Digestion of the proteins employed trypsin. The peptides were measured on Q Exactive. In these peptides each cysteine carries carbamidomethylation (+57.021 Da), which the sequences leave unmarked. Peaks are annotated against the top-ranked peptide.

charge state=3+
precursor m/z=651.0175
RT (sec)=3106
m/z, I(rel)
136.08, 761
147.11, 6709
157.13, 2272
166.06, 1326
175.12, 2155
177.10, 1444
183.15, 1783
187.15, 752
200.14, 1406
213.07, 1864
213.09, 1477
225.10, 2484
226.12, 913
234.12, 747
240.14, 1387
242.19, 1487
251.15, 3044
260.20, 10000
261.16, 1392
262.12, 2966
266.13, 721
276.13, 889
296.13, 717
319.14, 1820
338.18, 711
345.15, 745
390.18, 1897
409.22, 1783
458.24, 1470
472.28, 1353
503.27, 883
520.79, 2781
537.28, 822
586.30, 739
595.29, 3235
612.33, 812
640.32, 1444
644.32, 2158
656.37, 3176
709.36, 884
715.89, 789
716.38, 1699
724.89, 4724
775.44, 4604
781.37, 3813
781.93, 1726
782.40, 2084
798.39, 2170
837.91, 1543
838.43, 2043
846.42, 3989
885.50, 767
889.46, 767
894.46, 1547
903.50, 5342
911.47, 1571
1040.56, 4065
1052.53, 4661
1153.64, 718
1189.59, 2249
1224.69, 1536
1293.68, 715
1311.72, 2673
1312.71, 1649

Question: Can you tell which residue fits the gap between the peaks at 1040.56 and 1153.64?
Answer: The match is leucine or isoleucine (L/I): gap 113.08, residue mass 113.08.

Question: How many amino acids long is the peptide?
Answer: 17 amino acid residues.

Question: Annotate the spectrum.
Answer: {"147.11": "y1", "260.20": "y2", "472.28": "y4", "775.44": "y6", "903.50": "y7", "1040.56": "y8", "520.79": "y8++", "1153.64": "y9", "1224.69": "y10", "1311.72": "y11", "656.37": "y11++", "724.89": "y12++", "276.13": "b3", "390.18": "b4", "503.27": "b5", "640.32": "b6", "798.39": "b8", "911.47": "b9", "846.42": "b15++", "242.19": "y2-H2O", "885.50": "y7-H2O", "715.89": "y12-H2O++", "716.38": "y12-NH3++", "781.37": "b8-NH3", "894.46": "b9-NH3", "837.91": "b15-NH3++", "612.33": "a6", "225.10": "internal HS", "234.12": "internal FN-CO", "251.15": "internal LH", "262.12": "internal FN", "266.13": "internal HQ", "296.13": "internal HSA", "319.14": "internal GFN", "338.18": "internal LHS", "409.22": "internal LHSA"}

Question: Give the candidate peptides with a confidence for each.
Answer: AGFNLHSAIHQFRPDIK
Confidence in the match: confident

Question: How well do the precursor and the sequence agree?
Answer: Taking 651.0147 as the calculated m/z, the error equals +4.2 ppm.